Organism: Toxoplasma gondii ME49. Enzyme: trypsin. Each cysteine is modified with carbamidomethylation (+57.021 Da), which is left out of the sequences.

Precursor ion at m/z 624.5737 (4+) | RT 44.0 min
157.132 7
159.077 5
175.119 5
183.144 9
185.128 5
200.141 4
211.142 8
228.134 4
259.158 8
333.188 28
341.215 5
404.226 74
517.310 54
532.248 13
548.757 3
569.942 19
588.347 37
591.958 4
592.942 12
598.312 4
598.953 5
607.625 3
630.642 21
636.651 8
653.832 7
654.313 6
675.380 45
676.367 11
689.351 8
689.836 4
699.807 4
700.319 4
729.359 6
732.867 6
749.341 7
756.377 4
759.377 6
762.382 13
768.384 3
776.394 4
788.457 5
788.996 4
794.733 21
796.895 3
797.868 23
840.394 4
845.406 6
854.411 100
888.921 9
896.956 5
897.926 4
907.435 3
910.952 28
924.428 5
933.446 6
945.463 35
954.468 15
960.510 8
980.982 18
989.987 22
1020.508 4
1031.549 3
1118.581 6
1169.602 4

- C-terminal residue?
  Arginine, symbol R.

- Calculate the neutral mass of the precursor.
  With 1.00728 as the proton mass, (m/z − 1.00728) × 4 = 2494.266 Da.

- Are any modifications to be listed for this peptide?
  No, there is none to report.

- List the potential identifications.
  LPVSARPSMTEHASAGDISALASAR
Reliability: near certain

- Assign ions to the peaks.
  157.132 internal AL-CO, 159.077 internal SA, 175.119 y1, 185.128 internal AL, 211.142 b2, 259.158 y5 2+, 333.188 y3, 404.226 y4, 517.310 y5, 569.942 b17 3+, 588.347 y6, 636.651 b19 3+, 653.832 b12 2+, 675.380 y7, 689.351 b13 2+, 729.359 y22 3+, 732.867 b14 2+, 759.377 b15-H2O 2+, 762.382 y23 3+, 768.384 b15 2+, 788.457 y8, 794.733 y24 3+, 796.895 b16 2+, 845.406 b17-H2O 2+, 854.411 b17 2+, 910.952 b18 2+, 945.463 b19-H2O 2+, 954.468 b19 2+, 960.510 y10, 980.982 b20-H2O 2+, 989.987 b20 2+, 1031.549 y11, 1118.581 y12, 1169.602 b11